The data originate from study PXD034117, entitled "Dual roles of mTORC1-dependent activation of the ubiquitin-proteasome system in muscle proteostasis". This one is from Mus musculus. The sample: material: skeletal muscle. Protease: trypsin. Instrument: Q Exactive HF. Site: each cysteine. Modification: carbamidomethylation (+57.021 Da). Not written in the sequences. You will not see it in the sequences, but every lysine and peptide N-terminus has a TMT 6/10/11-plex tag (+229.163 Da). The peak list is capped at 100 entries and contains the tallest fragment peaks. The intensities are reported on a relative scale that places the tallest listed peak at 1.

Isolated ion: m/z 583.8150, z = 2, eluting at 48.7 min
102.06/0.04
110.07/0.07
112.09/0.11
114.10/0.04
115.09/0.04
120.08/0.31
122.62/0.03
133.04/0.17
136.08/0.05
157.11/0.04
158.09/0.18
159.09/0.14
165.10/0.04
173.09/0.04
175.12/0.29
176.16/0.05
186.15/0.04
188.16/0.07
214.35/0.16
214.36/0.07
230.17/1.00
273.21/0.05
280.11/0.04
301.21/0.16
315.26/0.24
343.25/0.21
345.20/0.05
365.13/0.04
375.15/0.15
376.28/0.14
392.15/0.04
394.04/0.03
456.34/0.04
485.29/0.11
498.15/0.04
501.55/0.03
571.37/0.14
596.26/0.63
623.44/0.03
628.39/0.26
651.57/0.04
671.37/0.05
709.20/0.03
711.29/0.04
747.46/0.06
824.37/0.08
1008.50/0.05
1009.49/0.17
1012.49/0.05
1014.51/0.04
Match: IIDGFCGR (95%)
Formula: C48[13C]4H84N13[15N]O14S
Theoretical neutral mass: 1165.6117 Da
Precursor mass error: +3.2 ppm
Matched intensity: 65%
Bond coverage: 5 of 7
Species: Mus musculus
Neutral mass: 1165.615 Da
Order not fixed by the main ion series: F5-G7
Annotated peaks: 230.17 tag ion, 596.26 y(5), 120.08 imm(F), 175.12 y(1), 628.39 b(4), 315.26 a(1), 343.25 b(1), 158.09 y(1)-17, 133.04 imm(C(cam)), 375.15 y(3)-17, 571.37 b(3), 112.09 imm(R-17), 824.37 y(7), 711.29 y(6), 456.34 b(2), 365.13 internal GFC, 157.11 y(1)-18